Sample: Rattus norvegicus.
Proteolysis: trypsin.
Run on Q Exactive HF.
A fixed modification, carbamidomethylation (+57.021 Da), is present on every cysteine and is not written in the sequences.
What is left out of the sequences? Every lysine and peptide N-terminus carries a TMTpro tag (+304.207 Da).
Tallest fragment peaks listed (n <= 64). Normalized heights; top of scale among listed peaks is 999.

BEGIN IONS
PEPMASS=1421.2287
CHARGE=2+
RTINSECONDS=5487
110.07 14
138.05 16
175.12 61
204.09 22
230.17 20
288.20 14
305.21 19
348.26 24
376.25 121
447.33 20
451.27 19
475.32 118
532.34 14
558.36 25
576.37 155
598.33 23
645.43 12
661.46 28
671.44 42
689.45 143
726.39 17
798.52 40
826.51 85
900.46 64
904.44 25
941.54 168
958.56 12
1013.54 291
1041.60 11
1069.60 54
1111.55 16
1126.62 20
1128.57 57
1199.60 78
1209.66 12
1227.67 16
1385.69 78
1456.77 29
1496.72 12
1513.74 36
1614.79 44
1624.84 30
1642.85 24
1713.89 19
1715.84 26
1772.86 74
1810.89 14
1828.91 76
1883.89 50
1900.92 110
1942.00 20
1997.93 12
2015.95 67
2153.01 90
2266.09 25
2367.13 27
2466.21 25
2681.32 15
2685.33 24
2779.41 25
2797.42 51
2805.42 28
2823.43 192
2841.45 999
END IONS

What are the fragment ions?
imm H at 110.07 | y1 at 175.12 | y2 at 288.20 | whole tag at 305.21 | a1 at 348.26 | b1 at 376.25 | a2 at 447.33 | y3 at 451.27 | b2 at 475.32 | b3-H2O at 558.36 | b3 at 576.37 | y4 at 598.33 | a4 at 661.46 | b4-H2O at 671.44 | b4 at 689.45 | y5 at 726.39 | a5 at 798.52 | b5 at 826.51 | y7 at 900.46 | b6 at 941.54 | y8 at 1013.54 | a7 at 1041.60 | b7 at 1069.60 | y9-NH3 at 1111.55 | b8 at 1126.62 | y9 at 1128.57 | y10 at 1199.60 | b9-H2O at 1209.66 | b9 at 1227.67 | y11 at 1385.69 | b11 at 1456.77 | y12-NH3 at 1496.72 | y12 at 1513.74 | y13 at 1614.79 | b12-H2O at 1624.84 | b12 at 1642.85 | b13 at 1713.89 | y14 at 1715.84 | y15 at 1772.86 | b14-H2O at 1810.89 | b14 at 1828.91 | y16-NH3 at 1883.89 | y16 at 1900.92 | b15 at 1942.00 | y17-H2O at 1997.93 | y17 at 2015.95 | y18 at 2153.01 | y19 at 2266.09 | y20 at 2367.13 | y21 at 2466.21 | prec at 2841.45

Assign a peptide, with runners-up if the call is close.
1) AVTLHDQGTTQWADLSSQFYLR	0.99